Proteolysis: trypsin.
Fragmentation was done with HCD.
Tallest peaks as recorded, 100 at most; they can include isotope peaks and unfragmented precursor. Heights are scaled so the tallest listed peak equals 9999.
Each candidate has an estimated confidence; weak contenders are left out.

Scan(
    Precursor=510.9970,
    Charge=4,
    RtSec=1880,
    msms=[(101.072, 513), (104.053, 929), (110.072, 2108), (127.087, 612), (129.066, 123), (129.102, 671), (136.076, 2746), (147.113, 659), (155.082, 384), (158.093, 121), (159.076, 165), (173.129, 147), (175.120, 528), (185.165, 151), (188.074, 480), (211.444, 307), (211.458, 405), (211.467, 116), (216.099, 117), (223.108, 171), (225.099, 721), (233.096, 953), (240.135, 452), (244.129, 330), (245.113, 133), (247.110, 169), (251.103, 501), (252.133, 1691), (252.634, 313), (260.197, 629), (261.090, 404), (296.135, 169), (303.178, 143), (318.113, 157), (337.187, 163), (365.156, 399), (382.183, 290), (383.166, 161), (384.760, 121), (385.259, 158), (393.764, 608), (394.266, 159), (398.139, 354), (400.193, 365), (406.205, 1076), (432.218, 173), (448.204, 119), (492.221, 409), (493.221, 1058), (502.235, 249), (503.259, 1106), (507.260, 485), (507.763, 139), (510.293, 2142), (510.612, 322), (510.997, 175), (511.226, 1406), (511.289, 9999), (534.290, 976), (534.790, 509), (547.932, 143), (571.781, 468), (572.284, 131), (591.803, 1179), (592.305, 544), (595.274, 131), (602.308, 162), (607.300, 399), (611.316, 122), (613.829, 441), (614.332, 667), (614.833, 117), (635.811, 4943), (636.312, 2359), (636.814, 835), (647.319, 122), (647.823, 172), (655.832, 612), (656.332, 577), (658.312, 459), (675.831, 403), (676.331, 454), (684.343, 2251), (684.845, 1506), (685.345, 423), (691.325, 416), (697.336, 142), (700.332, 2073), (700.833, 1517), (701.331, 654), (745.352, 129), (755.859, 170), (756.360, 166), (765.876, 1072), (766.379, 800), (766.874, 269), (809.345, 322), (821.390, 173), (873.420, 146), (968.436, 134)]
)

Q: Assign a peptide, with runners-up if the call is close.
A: HSASQYGQDTIRGHPGSSR (0.99)

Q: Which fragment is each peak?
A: 175.12 = y1, 406.21 = y4, 503.26 = y5, 252.13 = y5(2+), 697.34 = y7, 534.29 = y10(2+), 591.80 = y11(2+), 655.83 = y12(2+), 684.34 = y13(2+), 765.88 = y14(2+), 873.42 = y16(2+), 225.10 = b2, 296.14 = b3, 383.17 = b4, 158.09 = y1-NH3, 647.32 = y12-NH3(2+), 675.83 = y13-NH3(2+), 821.39 = y15-NH3(2+), 365.16 = b4-H2O, 493.22 = b5-H2O, 247.11 = b5-H2O(2+), 511.00 = prec(4+), 127.09 = int PG-CO, 155.08 = int PG, 159.08 = int SA, 216.10 = int SQ, 101.07 = Imm-Q, 110.07 = Imm-H, 136.08 = Imm-Y, 252.63 = y5(2+) isotope, 534.79 = y10(2+) isotope, 592.31 = y11(2+) isotope, 647.82 = y12-NH3(2+) isotope, 656.33 = y12(2+) isotope, 676.33 = y13-NH3(2+) isotope, 684.85 = y13(2+) isotope, 685.35 = y13(2+) 2nd isotope, 766.38 = y14(2+) isotope

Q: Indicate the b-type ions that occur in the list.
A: b2, b3 and b4.

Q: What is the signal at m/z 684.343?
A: m/z 684.343 is y13(2+): the last 13 residues (GQDTIRGHPGSSR), charge 2+.